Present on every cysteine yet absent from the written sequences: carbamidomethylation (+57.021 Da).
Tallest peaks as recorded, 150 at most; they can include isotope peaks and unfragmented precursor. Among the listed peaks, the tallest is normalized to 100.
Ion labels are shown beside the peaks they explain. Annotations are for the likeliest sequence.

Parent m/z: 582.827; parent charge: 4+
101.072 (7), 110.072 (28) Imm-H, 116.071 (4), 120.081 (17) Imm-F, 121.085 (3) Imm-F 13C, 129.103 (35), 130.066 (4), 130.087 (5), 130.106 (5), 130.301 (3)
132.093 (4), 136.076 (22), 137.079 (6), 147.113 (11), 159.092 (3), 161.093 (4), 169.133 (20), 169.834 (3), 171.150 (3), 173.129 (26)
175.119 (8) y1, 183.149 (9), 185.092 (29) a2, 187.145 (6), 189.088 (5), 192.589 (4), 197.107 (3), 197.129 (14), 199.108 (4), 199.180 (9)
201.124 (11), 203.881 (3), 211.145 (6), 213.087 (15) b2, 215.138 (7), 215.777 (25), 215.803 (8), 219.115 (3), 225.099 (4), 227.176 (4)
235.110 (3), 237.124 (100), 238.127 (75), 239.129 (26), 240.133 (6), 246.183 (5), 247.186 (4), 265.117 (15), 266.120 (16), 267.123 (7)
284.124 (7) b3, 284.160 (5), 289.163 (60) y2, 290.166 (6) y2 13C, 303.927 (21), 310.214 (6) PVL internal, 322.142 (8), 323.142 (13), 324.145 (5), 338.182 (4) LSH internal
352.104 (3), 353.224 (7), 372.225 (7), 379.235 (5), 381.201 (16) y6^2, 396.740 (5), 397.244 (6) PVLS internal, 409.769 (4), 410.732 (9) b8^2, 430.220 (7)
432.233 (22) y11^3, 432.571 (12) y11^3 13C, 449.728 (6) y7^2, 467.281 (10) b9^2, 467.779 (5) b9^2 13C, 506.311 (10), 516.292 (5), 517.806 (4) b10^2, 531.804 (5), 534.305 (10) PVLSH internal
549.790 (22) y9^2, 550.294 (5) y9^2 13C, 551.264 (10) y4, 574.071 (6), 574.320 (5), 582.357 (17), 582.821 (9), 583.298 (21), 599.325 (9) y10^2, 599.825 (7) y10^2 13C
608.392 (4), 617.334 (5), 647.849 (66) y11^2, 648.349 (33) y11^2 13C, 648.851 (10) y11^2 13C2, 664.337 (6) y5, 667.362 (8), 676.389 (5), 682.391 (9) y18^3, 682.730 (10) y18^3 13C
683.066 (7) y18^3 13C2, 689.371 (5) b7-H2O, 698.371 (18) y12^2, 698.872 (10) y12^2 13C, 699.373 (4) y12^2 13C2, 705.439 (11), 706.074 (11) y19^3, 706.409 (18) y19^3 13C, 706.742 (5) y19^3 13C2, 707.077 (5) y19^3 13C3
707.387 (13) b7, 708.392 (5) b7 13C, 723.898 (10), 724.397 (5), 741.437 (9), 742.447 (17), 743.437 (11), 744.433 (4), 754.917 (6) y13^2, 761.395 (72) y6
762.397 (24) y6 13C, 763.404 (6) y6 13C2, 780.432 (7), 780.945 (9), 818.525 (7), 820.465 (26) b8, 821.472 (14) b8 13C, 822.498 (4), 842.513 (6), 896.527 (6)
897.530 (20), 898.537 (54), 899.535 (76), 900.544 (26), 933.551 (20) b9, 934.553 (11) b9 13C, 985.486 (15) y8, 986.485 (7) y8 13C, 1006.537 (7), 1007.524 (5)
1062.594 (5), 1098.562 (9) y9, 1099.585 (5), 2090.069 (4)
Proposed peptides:
1. DPAGRPLLLTPVLSHPIFDNR, probability 99%
Modifications: none
Elemental formula: C106H170N30O29
Species: Mus musculus

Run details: The biological source of the sample is Mus musculus. The sample: genotype: wild type; health: healthy. The proteins had been digested by trypsin. MS instrument: Q Exactive HF-X | fragmentation: HCD.